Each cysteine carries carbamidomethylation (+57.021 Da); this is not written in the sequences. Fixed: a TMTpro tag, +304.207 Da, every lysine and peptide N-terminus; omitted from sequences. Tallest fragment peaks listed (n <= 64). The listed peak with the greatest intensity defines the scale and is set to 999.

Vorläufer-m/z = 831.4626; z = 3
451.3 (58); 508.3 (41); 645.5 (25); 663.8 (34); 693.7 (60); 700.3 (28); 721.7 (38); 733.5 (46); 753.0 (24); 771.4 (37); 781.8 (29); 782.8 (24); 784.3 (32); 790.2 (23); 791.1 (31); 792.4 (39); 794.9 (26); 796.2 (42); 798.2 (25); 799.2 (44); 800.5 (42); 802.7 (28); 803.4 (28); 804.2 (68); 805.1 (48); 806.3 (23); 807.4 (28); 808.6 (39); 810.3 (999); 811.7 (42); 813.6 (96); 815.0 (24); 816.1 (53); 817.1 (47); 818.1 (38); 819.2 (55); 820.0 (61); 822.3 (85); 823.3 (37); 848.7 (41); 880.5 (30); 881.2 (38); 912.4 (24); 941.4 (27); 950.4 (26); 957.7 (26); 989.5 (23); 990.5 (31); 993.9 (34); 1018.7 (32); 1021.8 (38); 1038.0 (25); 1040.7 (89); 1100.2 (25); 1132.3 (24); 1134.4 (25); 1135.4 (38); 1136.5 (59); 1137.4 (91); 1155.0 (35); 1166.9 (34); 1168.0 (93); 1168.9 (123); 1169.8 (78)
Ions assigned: 451.3 (y1 +K) | 733.5 (b4)
Top hit: LEADM[Oxidation]ALAKEESEK
Estimated confidence: 90%
PTMs: oxidation on M5
Monoisotopic mass: 2491.3661 Da
Precursor mass error: -0.1 ppm
Backbone bonds with an ion: 2 of 13
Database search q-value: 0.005
Species: Homo sapiens
Measured neutral mass: 2491.366 Da
Residues the ladder does not order: L1-D4, M5-E13

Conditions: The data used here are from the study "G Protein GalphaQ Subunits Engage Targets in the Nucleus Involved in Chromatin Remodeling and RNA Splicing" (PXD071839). Species of origin: Homo sapiens. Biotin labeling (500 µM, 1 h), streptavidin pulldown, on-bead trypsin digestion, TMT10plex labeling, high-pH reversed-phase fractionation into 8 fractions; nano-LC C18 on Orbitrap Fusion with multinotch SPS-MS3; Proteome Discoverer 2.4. Digestion enzyme: trypsin. Instrument used: Orbitrap Fusion. Fragmentation used: CID. Fragment tolerance: 0.5 m/z.